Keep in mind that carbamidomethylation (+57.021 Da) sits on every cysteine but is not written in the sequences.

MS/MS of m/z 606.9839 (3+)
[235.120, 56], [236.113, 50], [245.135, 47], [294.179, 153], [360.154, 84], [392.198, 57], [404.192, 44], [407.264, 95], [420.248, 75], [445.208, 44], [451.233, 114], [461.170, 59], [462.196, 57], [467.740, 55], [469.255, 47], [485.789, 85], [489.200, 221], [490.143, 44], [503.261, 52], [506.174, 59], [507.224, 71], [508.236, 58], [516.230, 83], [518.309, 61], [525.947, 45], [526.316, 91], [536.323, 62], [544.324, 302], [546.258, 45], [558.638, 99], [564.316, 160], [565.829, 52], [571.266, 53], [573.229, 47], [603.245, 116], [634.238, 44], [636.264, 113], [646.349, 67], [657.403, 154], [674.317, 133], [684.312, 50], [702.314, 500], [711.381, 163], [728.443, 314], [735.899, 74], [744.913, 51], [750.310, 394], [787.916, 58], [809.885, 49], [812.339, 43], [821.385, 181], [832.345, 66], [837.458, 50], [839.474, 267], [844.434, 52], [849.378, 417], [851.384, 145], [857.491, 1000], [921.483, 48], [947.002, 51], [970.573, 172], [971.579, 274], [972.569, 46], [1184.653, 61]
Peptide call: FPFDENVIEAIHLFK
Confidence: possible
Could also be: FPFDENVLEALHLFK (possible)
Observed mass: 1817.930 Da
Labelled peaks, taking the likeliest candidate:
y(7)	857.491
int. PFDENV	702.314
b(7)	849.378
b(6)	750.310
y(6)	728.443
y(4)	544.324
y(7)-H2O	839.474
int. PFDE	489.200
a(7)	821.385
y(8)	970.573
y(5)	657.403
y(2)	294.179
int. PFDEN	603.245
int. EAIH	451.233
b(5)	636.264
y(3)	407.264
y(9)-H2O²⁺	526.316
y(8)²⁺	485.789
int. PFD	360.154
y(7)-H2O²⁺	420.248
b(4)	507.224
b(7)-NH3	832.345
y(13)²⁺	787.916
b(3)	392.198

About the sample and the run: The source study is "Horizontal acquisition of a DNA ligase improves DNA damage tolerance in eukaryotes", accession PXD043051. Species of origin: Adineta vaga. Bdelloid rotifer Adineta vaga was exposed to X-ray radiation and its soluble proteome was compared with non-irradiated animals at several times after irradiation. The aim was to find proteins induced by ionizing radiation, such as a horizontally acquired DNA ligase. The sample: material: whole animal soluble protein extract. Enzyme: trypsin. The peptides were measured on timsTOF Pro.